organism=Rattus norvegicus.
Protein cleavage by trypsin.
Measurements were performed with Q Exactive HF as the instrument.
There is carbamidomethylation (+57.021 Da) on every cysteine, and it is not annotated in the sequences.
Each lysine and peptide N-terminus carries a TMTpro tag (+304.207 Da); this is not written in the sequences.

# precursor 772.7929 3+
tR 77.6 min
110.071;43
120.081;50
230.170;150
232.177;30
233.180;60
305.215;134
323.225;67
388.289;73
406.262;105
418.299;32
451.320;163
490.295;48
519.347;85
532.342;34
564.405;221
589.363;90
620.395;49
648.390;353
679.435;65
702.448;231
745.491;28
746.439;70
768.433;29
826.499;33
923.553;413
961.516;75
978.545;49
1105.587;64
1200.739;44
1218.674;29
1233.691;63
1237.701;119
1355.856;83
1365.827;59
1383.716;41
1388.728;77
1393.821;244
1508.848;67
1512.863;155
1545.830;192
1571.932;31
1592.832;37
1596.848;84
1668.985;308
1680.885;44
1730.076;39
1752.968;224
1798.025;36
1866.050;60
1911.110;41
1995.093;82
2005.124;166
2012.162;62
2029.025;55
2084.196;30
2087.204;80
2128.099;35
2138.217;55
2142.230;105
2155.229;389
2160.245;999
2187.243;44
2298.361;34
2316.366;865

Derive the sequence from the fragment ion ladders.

Precursor (3+) at m/z 772.7929: neutral mass 2315.357 Da.

Stepping through the y ions from the C-terminus, beginning from water plus a proton (19.018):
y1 451.320: +432.302 = K(+304.21)
y2 564.405: +113.085 = L/I
y3 679.435: +115.030 = D
y4 826.499: +147.064 = F
y5 923.553: +97.054 = P
y6 1355.856: +432.303 = K(+304.21)
y8 1571.932: +216.076 = a gap, perhaps D + T, or E + S
y9 1668.985: +97.053 = P
y10 1798.025: +129.040 = E
y11 1911.110: +113.085 = L/I
Remaining mass between the last y ion and MH+: 405.25 = T with the terminal +304.21

b ladder as read from the N-terminus, with a proton (1.007) as the base:
b1 406.262: +405.255 = T with the terminal +304.21
b2 519.347: +113.085 = L/I
b3 648.390: +129.043 = E
b? 961.516: +313.126 = a gap, not read here
b? 1393.821: +432.305 = K(+304.21)
b? 1752.968: +359.147 = a gap, not read here
b? 1866.050: +113.082 = L/I
Beyond the last b ion, up to the whole peptide (MH+, less water): 432.30 = K(+304.21)

What the steps support is TLEP(216.076 Da)KPFDLK; they leave the rest open. I and L are not distinguished.

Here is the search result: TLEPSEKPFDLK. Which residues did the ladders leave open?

SE weighs 216.075, for the gap of 216.076.
Whole peptide: calculated 2315.356 Da, measured 2315.357.

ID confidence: 99%
Interpreted peaks: 120.08 imm. F; 305.22 tag ion; 406.26 b1; 451.32 y1; 519.35 b2; 564.41 y2; 620.40 a3; 648.39 b3; 679.44 y3; 746.44 internal-PSEK; 826.50 y4; 923.55 y5; 961.52 b6; 1355.86 y6; 1365.83 a7; 1393.82 b7; 1571.93 y8; 1668.99 y9; 1752.97 b10; 1798.03 y10; 1866.05 b11; 1911.11 y11; 2316.37 parent